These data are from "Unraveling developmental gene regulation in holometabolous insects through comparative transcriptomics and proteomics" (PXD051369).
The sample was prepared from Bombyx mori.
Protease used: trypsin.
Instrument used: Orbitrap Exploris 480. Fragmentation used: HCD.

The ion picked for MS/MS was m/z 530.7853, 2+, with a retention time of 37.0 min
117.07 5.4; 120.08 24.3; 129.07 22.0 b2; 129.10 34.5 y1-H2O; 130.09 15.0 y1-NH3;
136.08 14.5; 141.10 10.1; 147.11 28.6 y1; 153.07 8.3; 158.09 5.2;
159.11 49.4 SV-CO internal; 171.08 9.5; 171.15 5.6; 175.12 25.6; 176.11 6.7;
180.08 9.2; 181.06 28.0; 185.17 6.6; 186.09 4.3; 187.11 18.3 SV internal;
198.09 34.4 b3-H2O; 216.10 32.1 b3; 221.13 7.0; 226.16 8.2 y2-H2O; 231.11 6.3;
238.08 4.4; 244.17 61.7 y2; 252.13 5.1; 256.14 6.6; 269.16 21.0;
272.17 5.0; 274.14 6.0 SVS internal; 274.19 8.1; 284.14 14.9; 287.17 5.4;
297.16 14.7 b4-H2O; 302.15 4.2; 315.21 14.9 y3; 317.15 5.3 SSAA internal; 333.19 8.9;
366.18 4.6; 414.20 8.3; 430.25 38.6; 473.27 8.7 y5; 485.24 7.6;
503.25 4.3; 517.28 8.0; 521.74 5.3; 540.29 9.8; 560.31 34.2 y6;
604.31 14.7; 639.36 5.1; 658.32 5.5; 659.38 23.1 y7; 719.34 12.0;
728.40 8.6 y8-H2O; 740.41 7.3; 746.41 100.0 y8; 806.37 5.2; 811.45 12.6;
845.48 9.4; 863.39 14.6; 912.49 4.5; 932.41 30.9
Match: GASVSVSSAAPK
Certainty: 0.99
Competing matches: none
Chemical formula: C44H77N13O17
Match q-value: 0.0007
Protein: RRM domain-containing protein (A0A8R2R2N6)
Protein's organism: Bombyx mori
Observed mass: 1059.556 Da
Order not fixed by the main ion series: G1-A2, S8-A9
Probably mixed in: FTATVHEVR, 2+, precursor 530.28. Ions: 175.12 y1 | 274.19 y2 | 540.29 y4 | 639.36 y5 | 740.41 y6 | 811.45 y7 | 912.49 y8